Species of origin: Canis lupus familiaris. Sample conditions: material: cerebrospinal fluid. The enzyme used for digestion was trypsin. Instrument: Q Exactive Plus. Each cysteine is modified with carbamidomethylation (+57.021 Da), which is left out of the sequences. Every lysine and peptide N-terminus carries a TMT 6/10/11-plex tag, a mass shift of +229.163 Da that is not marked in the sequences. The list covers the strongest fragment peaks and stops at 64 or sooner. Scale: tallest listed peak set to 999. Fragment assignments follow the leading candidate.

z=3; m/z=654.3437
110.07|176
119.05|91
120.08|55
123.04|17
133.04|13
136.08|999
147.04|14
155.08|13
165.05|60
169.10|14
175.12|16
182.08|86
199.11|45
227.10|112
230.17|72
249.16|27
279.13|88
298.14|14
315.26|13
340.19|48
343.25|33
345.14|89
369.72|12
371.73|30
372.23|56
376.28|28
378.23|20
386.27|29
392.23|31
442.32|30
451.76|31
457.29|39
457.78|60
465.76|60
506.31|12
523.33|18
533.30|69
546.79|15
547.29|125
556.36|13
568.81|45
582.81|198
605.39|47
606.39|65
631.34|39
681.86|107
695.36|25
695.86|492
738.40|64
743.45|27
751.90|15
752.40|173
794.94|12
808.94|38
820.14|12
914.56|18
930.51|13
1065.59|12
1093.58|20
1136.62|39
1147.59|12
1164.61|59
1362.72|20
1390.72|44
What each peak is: y1 at 182.08, y2 at 345.14, b1 at 386.27, b2 at 523.33, b4^2 at 392.23, b5 at 930.51, b5^2 at 465.76, b6 at 1093.58, b6^2 at 547.29, b7 at 1164.61, b7^2 at 582.81, b8^2 at 631.34, b9 at 1390.72, b9^2 at 695.86, b10^2 at 752.40, b11^2 at 808.94, b2-NH3 at 506.31, b7-NH3 at 1147.59, a6 at 1065.59, a7 at 1136.62, a9 at 1362.72, AP internal at 169.10, PE-CO internal at 199.11, PE internal at 227.10, APE internal at 298.14, PEL internal at 340.19, imm(H) at 110.07, imm(F) at 120.08, imm(Y) at 136.08, tag ion at 230.17
Suggested sequence: RHPYFYAPELLYY
Estimated probability: 99%
Modified residues: only the fixed ones | Theoretical neutral mass: 1960.0086 Da | Mass error: +0.3 ppm | Matched intensity: 72% | Cleavages seen: 11 of 12 | Neutral mass: 1960.009 Da | Order not shown by the fragments: P3-Y4